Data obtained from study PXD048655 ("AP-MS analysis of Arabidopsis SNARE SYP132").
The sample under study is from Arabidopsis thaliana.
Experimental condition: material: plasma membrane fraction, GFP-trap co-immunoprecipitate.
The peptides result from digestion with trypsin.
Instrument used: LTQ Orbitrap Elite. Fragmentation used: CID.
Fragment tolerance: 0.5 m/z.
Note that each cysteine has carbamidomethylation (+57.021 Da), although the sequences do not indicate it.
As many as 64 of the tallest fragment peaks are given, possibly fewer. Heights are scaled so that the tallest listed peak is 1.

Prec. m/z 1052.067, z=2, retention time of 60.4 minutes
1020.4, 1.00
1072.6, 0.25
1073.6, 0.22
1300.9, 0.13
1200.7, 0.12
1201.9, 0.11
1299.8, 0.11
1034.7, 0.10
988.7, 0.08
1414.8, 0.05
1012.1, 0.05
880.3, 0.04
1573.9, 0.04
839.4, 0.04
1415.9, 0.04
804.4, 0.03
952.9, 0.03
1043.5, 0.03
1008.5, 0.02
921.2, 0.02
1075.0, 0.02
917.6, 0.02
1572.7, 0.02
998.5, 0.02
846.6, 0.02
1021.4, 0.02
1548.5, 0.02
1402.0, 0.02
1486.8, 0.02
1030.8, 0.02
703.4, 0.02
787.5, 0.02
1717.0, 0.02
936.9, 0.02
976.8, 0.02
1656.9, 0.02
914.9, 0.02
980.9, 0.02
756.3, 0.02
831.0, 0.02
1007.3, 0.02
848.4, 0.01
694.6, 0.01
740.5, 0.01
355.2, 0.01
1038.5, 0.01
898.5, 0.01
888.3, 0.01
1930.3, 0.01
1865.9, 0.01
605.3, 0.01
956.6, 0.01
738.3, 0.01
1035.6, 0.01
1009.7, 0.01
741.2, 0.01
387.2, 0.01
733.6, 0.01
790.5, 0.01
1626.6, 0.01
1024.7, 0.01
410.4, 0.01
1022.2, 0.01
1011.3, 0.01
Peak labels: [(387.2, "y3"), (846.6, "y7"), (1072.6, "y9"), (1200.7, "y10"), (1299.8, "y11"), (1414.8, "y12"), (804.4, "b8"), (1415.9, "y12 isotope")]
Proposed sequence: AQALM[Oxidation]SADVKPEQFAILVR, very likely, 90%
Modifications: oxidation on M5
Explained intensity: 20%
Order not shown by the fragments: A1-A7, P11-E12, Q13-I16, L17-R19